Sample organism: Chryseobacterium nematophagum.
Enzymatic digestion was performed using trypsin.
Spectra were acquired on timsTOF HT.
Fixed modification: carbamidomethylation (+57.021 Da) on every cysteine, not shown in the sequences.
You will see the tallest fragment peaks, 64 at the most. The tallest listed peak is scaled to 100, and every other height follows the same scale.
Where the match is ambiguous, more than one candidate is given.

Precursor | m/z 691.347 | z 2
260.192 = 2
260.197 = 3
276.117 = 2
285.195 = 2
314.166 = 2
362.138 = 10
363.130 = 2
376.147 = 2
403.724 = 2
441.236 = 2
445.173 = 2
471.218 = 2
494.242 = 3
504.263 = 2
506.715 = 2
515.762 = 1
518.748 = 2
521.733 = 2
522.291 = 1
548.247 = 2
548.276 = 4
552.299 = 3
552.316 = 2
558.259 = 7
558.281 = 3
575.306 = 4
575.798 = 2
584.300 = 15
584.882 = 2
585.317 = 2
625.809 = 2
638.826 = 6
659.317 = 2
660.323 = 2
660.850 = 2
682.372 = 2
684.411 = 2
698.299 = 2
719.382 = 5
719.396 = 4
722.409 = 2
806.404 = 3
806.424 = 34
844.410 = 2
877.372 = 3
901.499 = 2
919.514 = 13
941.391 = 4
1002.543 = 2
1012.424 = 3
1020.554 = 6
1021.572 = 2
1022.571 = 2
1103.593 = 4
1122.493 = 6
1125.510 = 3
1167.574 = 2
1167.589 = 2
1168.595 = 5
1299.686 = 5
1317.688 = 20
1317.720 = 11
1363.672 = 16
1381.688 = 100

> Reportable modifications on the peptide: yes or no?
Yes, this peptide carries oxidation on M3 and deamidation on N10.

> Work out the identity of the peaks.
260.197 y2 +LK; 504.263 y4 +EN[+0.9840]; 719.396 y6 +SK; 806.424 y7 +S; 919.514 y8 +I; 1020.554 y9 +T; 1167.589 y10 +M[+15.9949]; 584.300 y10^2; 362.138 b3 +DVM[+15.9949]; 1122.493 b10; 901.499 y8-H2O; 1002.543 y9-H2O; 1103.593 y10-CH4SO; 552.299 y10-CH4SO^2; 445.173 b4-H2O; 558.259 b5-H2O; 1381.688 parent

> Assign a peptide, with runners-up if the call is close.
1. DVM[+15.9949]TISSKEN[+0.9840]LK (confidence 0.98)

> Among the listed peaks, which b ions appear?
b3 and b10.